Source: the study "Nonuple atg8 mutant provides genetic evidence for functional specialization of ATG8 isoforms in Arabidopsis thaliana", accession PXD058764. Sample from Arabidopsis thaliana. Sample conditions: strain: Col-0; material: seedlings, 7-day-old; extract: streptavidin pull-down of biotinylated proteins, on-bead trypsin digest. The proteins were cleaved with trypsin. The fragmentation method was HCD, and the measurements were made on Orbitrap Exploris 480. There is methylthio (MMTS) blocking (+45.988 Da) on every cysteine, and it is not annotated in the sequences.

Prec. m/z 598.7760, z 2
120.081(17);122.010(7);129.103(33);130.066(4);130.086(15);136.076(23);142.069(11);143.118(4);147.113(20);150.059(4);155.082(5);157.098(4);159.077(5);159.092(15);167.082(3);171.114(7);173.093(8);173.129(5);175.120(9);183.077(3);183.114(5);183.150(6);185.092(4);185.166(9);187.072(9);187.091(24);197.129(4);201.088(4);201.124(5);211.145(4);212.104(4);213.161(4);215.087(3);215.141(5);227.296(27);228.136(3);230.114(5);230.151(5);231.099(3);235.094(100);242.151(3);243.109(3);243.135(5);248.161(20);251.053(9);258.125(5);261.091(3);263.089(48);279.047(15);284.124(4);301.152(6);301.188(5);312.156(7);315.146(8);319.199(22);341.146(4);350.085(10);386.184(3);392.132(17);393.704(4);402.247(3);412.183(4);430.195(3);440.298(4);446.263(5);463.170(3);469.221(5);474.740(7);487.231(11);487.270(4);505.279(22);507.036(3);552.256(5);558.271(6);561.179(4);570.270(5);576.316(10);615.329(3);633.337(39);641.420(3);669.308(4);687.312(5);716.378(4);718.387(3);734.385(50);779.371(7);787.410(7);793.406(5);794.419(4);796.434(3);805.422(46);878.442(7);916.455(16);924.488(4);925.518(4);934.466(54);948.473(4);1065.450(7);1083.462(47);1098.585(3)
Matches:
* LCEATGAWATK | 99%
Formula: C51H81N13O16S2
Calculated mass: 1195.5366 Da
Error: +0.7 ppm
Intensity explained: 66%
Bonds covered: 10 of 10
Observed mass: 1195.537 Da
Order taken from the database: none
Peak labels:
a2 235.094
y9 934.466
y7 734.385
b2 263.089
y10 1083.462
y8 805.422
y6 633.337
y1-H2O 129.103
y4 505.279
y3 319.199
y2 248.161
y1 147.113
b3 392.132
y9-H2O 916.455
CE internal 279.047
y1-NH3 130.086
imm W 159.092
y5 576.316
CEA internal 350.085
CE-CO internal 251.053
AT internal 173.093
GAW internal 315.146
y8-H2O 787.410
y10-H2O 1065.450
ATGA internal 301.152
AW internal 258.125
TG internal 159.077
ATG internal 230.114
y2-H2O 230.151
AT-H2O internal 155.082
y3-H2O 301.188
EA internal 201.088
y7-H2O 716.378
y4-H2O 487.270
ATG-H2O internal 212.104
EA-H2O internal 183.077
b4 463.170
y6-H2O 615.329
GAWA internal 386.184